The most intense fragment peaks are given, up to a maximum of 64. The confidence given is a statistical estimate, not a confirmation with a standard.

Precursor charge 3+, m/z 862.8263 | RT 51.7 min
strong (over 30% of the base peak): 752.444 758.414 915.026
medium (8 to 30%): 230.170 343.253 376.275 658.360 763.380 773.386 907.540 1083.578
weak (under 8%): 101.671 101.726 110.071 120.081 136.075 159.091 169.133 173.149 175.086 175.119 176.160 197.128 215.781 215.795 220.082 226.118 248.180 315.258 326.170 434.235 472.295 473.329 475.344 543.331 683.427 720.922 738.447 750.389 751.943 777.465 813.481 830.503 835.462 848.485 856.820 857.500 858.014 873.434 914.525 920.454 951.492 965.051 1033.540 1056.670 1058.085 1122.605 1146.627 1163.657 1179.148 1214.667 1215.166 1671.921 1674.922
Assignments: 758.414 [y7], 915.026 [b12++], 752.444 [b9++], 230.170 [intact tag], 1083.578 [y10], 773.386 [b5], 907.540 [y14++], 343.253 [b1], 658.360 [b4], 175.119 [y1], 120.081 [F immonium], 472.295 [b2], 720.922 [y11++], 1033.540 [b7], 315.258 [a1], 920.454 [b6], 856.820 [p-H2O+++], 965.051 [y15++], 1146.627 [b8], 777.465 [y12++], 1122.605 [y18++], 683.427 [K(+229.16)PLD internal], 873.434 [y8], 543.331 [b3], 434.235 [y4], 1058.085 [y17++], 226.118 [PQ internal], 326.170 [PLD internal]
Best hit: (+229.16)-IEADDFLLK(+229.16)PLDPQVTASR [99%]
Theoretical neutral mass: 2585.4470 Da
Precursor mass error: +3.9 ppm
Matched intensity: 77%
Bonds covered: 13 of 18
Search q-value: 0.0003
Residues whose order the peaks leave open: P10-L11, P13-V15, T16-S18

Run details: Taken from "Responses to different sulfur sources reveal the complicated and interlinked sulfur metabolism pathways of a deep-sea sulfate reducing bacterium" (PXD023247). Species sampled: Oceanidesulfovibrio marinus. The sample: run type: fraction series; strain: CS1; material: cells. Proteins were cut into peptides with trypsin. How were the spectra acquired? On Q Exactive Plus, using HCD.